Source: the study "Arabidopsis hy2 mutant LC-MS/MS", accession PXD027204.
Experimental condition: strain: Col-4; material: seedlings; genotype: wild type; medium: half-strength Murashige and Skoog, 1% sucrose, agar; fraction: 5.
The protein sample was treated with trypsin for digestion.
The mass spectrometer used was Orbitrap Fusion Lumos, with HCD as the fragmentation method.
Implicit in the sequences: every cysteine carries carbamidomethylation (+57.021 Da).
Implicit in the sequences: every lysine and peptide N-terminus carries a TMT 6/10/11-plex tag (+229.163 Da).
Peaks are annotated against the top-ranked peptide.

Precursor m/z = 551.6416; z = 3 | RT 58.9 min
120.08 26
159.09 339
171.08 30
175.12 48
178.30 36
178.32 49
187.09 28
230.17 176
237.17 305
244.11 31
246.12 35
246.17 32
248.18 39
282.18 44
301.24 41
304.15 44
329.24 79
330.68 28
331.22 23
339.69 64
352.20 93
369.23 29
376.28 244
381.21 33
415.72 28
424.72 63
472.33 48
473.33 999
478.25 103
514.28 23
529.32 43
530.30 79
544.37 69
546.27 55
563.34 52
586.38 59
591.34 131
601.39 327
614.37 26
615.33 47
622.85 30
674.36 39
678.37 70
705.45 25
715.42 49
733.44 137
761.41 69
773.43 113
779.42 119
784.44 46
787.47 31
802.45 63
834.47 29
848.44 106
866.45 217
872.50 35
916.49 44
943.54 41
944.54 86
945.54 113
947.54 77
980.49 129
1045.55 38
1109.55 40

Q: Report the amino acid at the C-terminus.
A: K = lysine.

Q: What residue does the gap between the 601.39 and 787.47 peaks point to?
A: gap=186.08; residue=tryptophan (W); residue mass=186.08

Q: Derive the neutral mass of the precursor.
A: Result 1651.903 Da; calc: (m/z − 1.00728) × 3.

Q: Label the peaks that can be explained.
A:
  473.33 y2
  159.09 Imm-W
  601.39 y4
  237.17 y2++
  376.28 y1
  866.45 b6
  230.17 whole tag
  591.34 b3
  779.42 b5
  848.44 b6-H2O
  478.25 b2
  678.37 b4
  761.41 b5-H2O
  544.37 y3
  802.45 b6-CH4SO
  563.34 a3
  715.42 b5-CH4SO
  1109.55 b8
  1045.55 y8-NH3
  787.47 y5
  244.11 internal WG
  614.37 b4-CH4SO
  331.22 b1

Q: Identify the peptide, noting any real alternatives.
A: TM(ox)ISTSWGAPK
Confidence: very strong, 99%

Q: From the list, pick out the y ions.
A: y1, y2, y3, y4 and y5.